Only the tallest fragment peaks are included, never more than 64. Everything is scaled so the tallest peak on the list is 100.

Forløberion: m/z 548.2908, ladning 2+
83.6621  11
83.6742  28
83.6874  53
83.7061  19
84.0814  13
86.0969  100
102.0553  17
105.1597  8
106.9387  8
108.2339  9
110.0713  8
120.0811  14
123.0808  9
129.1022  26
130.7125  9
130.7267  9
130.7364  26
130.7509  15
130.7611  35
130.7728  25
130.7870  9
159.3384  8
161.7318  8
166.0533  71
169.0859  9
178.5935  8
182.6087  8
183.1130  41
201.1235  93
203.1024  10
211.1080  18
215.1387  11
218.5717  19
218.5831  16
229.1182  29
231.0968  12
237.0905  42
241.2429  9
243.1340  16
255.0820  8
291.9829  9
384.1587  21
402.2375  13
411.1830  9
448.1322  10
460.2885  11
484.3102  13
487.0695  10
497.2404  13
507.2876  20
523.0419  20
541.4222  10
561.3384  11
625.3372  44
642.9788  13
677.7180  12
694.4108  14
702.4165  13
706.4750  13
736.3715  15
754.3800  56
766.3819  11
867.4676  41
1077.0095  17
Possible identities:
1. EVIEKLFAM(+15.99), 0.99
Mods: oxidation on M9 | Elemental formula: C50H82N10O15S | Calculated mass: 1094.5682 Da | Protein's organism: Homo sapiens | Observed mass: 1094.567 Da
Peaks accounted for:
* 166.0533 = y1
* 237.0905 = y2
* 384.1587 = y3
* 497.2404 = y4
* 625.3372 = y5
* 754.3800 = y6
* 867.4676 = y7
* 229.1182 = b2
* 561.3384 = y5-CH4SO
* 736.3715 = y6-H2O
* 211.1080 = b2-H2O
* 694.4108 = b6-H2O
* 102.0553 = a1
* 201.1235 = a2
* 215.1387 = internal IE-CO
* 243.1340 = internal IE
* 460.2885 = internal KLFA
* 484.3102 = internal IEKL
* 84.0814 = immonium K-NH3
* 86.0969 = immonium L/I
* 120.0811 = immonium F

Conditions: Sample organism: Homo sapiens. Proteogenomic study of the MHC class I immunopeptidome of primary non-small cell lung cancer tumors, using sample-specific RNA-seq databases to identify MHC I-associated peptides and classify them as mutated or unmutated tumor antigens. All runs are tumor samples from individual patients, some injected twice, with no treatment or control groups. Digestion: none; peptides measured without protease treatment. Mass spectrometer used: orbitrap.